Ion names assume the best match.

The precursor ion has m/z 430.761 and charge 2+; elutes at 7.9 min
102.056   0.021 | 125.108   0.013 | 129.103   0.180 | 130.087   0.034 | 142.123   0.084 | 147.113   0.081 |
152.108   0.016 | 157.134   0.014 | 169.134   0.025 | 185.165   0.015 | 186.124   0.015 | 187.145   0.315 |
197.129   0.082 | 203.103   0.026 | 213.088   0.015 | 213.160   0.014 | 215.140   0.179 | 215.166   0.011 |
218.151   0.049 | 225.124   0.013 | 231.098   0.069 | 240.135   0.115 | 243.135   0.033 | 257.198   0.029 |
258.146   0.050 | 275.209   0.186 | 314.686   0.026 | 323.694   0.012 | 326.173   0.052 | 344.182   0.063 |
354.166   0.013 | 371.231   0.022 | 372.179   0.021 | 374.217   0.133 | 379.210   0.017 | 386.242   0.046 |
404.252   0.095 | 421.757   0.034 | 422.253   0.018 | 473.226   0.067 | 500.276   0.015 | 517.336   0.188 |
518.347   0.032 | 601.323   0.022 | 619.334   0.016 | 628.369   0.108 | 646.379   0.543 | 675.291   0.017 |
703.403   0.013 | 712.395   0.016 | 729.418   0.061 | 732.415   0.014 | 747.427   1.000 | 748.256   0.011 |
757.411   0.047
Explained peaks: {"102.056": "Imm-E", "129.103": "y1-18", "130.087": "y1-17", "147.113": "y1", "187.145": "a2", "197.129": "b2-18", "203.103": "int TE-28", "213.088": "int TE-18", "215.140": "b2", "225.124": "int EL-18", "231.098": "int TE", "240.135": "int EK-18", "243.135": "int EL", "257.198": "y2-18", "258.146": "int EK", "275.209": "y2", "314.686": "y5-18^2", "323.694": "y5^2", "326.173": "b3-18", "344.182": "b3", "354.166": "int ELE-18", "371.231": "int LEK", "372.179": "int ELE", "374.217": "y6^2", "386.242": "y3-18", "404.252": "y3", "421.757": "precursor-18^2", "473.226": "int TELE", "500.276": "int ELEK", "517.336": "y4", "628.369": "y5-18", "646.379": "y5", "729.418": "y6-18", "747.427": "y6"}
Rank 1: LTELEKK (prob. 0.99)
Modified residues: none
Calculated mass: 859.5015 Da
Cleavage: one end was not made by the enzyme

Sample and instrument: The sample comes from Desulfofundulus sp. TPOSR. Conditions of this sample: strain: TPOSR (DSM 110707); genome: GCF_011393055.1; material: cells; treatment: lactate (20 mM) as electron donor; time: mid-exponential phase. The proteins were cleaved with trypsin. Run on Orbitrap Exploris 480, fragmented with HCD.